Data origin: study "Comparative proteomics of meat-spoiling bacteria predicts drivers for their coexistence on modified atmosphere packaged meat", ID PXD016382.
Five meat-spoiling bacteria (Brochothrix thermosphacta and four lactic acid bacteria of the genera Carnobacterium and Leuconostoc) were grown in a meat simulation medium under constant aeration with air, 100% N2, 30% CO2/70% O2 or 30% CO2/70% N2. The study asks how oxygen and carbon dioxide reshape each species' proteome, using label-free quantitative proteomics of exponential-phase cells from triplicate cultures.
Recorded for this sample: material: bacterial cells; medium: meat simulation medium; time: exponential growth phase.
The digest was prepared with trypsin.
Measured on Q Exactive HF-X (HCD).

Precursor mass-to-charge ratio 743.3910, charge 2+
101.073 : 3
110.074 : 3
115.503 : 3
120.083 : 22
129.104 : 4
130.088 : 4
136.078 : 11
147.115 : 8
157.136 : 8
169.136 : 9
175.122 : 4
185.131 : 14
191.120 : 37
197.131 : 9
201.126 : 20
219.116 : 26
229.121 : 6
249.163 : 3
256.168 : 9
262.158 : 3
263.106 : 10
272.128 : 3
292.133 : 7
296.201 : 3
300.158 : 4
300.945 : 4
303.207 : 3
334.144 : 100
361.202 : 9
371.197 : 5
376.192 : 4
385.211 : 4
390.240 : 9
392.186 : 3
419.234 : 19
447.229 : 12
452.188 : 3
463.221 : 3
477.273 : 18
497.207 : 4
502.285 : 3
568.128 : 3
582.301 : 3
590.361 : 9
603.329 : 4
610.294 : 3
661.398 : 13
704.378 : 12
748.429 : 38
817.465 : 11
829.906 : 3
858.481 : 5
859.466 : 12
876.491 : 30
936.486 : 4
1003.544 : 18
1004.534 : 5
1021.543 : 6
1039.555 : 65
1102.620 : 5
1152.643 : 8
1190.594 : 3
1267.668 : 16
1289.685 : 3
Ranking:
- AFDIYQSALSSGVK	99%
Calculated monoisotopic mass: 1484.7511 Da | Mass error: +11.0 ppm | Explained intensity: 75% | From protein: Glucosamine-6-phosphate deaminase (nagB, A0A9Q3SZ62) | Protein's organism: Leuconostoc gasicomitatum | Precursor neutral mass: 1484.767 Da
Marked peaks: 101.073 = immonium Q, 120.083 = immonium F, 129.104 = y1-H2O, 130.088 = y1-NH3, 136.078 = immonium Y, 147.115 = y1, 191.120 = a2, 201.126 = LS internal, 219.116 = b2, 229.121 = DI internal, 263.106 = FD internal, 292.133 = YQ internal, 303.207 = y3, 334.144 = b3, 376.192 = FDI internal, 390.240 = y4, 392.186 = DIY internal, 419.234 = a4, 447.229 = b4, 477.273 = y5, 582.301 = a5, 590.361 = y6, 610.294 = b5, 661.398 = y7, 748.429 = y8, 858.481 = y9-H2O, 859.466 = y9-NH3, 876.491 = y9, 1021.543 = y10-H2O, 1039.555 = y10, 1152.643 = y11, 1267.668 = y12
Likely also present: IAAEVWLTTGAQAR, charge 2, m/z 743.91; its peaks: 175.122 = y1, 185.131 = b2, 256.168 = b3, 385.211 = b4, 603.329 = y6, 704.378 = y7, 817.465 = y8, 1003.544 = y9, 1102.620 = y10